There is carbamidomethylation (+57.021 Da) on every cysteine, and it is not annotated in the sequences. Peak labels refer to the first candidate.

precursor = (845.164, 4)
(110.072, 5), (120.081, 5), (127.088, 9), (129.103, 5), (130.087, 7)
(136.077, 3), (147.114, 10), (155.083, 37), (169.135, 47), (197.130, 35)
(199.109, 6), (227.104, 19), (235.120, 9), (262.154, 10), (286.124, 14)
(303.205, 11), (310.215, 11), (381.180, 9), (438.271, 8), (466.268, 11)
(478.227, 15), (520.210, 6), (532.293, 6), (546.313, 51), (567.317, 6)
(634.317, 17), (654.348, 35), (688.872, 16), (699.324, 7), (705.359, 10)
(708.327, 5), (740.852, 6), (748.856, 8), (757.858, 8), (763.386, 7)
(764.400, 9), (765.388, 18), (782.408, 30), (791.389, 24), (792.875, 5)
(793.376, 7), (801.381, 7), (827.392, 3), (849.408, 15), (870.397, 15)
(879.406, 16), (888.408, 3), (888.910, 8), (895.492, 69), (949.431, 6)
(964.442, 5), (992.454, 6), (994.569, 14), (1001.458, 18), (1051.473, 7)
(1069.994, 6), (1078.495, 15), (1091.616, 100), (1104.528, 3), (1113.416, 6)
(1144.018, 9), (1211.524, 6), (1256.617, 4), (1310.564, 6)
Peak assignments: 110.072 imm H; 127.088 internal PG-CO; 129.103 y1-H2O; 130.087 y1-NH3; 136.077 imm Y; 147.114 y1; 155.083 internal PG; 169.135 internal PV-CO; 197.130 internal PV; 199.109 internal PE-CO; 227.104 internal PE; 235.120 internal PH; 286.124 internal GMP; 303.205 y3; 310.215 internal PVI; 381.180 internal PEPG; 438.271 internal PVIQ; 466.268 y4; 532.293 internal PSPHL; 546.313 y10^2; 567.317 y5; 654.348 y6; 688.872 y13^2; 699.324 b14-H2O^2; 708.327 b14^2; 748.856 b15-H2O^2; 757.858 b15^2; 764.400 y7-H2O; 765.388 y7-NH3; 782.408 y7; 791.389 b8; 801.381 b16^2; 879.406 b18-H2O^2; 888.408 b18^2; 895.492 y8; 992.454 b20-H2O^2; 994.569 y9; 1001.458 b20^2; 1078.495 b22^2; 1091.616 y10; 1104.528 b11; 1144.018 b23^2
Candidate peptides: {"AGMPSPHLPSEHSSVSSSPEPGMPVIQSTYGVK": 0.99}
Molecular formula: C146H229N39O49S2 | From protein: Transcription factor SOX-5 (SOX5, P35711) | Position in protein: 684-716 | Precursor neutral mass: 3376.627 Da | Residues whose order the peaks leave open: A1-L8, P9-E11, H12-S14, P19-E20, P21-G22, G31-V32

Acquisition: Source species: Homo sapiens. The spectra were recorded with HCD fragmentation.